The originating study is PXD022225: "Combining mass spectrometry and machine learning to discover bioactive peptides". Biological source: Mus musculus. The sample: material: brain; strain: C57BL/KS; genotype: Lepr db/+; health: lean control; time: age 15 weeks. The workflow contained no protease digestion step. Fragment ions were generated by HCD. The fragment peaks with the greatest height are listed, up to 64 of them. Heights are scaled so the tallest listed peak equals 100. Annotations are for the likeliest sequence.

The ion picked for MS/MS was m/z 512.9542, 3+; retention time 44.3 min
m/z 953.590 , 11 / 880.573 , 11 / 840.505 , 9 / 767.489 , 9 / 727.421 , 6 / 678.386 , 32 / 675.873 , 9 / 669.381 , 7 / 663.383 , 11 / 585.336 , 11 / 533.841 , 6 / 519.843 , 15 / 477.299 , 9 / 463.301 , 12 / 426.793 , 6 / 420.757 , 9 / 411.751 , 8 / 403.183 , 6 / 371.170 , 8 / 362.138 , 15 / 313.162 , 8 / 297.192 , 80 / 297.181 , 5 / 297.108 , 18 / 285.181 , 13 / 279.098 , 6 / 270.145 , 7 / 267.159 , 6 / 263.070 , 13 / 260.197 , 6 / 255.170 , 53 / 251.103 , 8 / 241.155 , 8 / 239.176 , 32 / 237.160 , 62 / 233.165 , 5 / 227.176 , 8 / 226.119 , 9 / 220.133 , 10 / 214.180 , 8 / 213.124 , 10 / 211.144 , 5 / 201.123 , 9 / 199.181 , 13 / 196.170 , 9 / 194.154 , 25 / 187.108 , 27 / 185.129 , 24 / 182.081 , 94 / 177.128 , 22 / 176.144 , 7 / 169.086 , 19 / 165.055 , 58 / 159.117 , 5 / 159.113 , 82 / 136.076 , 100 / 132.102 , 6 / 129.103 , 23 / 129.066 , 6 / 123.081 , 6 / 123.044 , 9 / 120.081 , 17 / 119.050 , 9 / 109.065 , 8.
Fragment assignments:
136.076	imm. Y
182.081	y1+
159.113	a2+
678.386	b13++
187.108	b2+
297.108	y2+
953.590	b9+
420.757	b8++
675.873	y12++
477.299	b9++
840.505	b8+
226.119	b3-H2O+
411.751	b8-H2O++
669.381	b13-H2O++
727.421	b7+
279.098	y2-H2O+
533.841	b10++
403.183	internal ISSD
Proposed peptide: SVGQRAKLIISSDY, almost certain
Modifications: none
Molecular formula: C67H113N19O22
Theoretical neutral mass: 1535.8308 Da
Mass error: +6.5 ppm
Matched intensity: 38%
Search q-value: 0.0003
Precursor neutral mass: 1535.841 Da
Residues whose order the peaks leave open: S1-V2, G3-K7